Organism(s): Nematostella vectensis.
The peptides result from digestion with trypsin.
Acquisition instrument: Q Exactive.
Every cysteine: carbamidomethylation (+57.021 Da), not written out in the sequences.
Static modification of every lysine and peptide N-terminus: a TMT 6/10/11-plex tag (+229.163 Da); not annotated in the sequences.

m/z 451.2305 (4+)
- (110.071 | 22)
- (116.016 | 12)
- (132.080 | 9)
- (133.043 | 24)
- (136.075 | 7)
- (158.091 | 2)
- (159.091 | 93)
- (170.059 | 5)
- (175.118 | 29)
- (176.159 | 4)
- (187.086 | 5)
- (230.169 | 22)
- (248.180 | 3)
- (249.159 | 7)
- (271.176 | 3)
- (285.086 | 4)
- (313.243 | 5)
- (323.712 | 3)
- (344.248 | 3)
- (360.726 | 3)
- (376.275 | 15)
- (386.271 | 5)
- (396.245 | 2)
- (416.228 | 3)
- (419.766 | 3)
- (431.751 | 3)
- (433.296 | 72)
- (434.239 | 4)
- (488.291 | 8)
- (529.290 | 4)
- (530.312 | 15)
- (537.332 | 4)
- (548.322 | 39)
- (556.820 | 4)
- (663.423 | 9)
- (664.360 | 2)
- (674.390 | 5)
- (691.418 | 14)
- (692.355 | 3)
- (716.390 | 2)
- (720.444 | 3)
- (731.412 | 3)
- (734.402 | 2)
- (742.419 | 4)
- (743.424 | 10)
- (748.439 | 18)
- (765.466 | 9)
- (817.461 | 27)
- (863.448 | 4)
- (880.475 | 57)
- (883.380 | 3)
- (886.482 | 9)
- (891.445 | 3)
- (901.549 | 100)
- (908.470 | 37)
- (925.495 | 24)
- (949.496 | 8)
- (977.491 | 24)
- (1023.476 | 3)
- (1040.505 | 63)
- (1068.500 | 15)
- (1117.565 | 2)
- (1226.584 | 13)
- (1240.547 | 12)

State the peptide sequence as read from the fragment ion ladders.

In neutral form, the 4+ precursor at m/z 451.2305 has a mass of 1800.893 Da.

y series, C-terminal end first, starting from the mass of water plus a proton (19.018):
y1 376.275: +357.257 = K(+229.16)
y2 433.296: +57.021 = G
y3 548.322: +115.026 = D
y4 734.402: +186.080 = W
Gap from the last y ion to MH+: 1067.50 = a gap, not read here

b fragments, read from the N-terminus, starting with one proton (1.007):
b1 386.271: +385.264 = R with the terminal +229.16
b ion 691.418: +305.147 = a gap, not read here
b ion 748.439: +57.021 = G
b ion 908.470: +160.031 = C(+57.02)
b ion 1068.500: +160.030 = C(+57.02)

Together the steps give R[305.147]GCCWDGK, with each open stretch written as its mass.

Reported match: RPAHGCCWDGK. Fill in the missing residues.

305.147: PAH, 305.149 by calculation
Calculated mass 1800.892 Da; observed 1800.893 Da.

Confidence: high, 99%
Identified fragments: 110.071 imm H, 133.043 imm C(cam), 159.091 imm W, 230.169 intact tag, 376.275 y1, 386.271 b1, 433.296 y2, 530.312 y3-H2O, 537.332 b3-NH3, 548.322 y3, 663.423 a4, 674.390 b4-NH3, 691.418 b4, 716.390 y4-H2O, 720.444 a5, 731.412 b5-NH3, 734.402 y4, 748.439 b5, 880.475 a6, 891.445 b6-NH3, 908.470 b6, 1040.505 a7, 1068.500 b7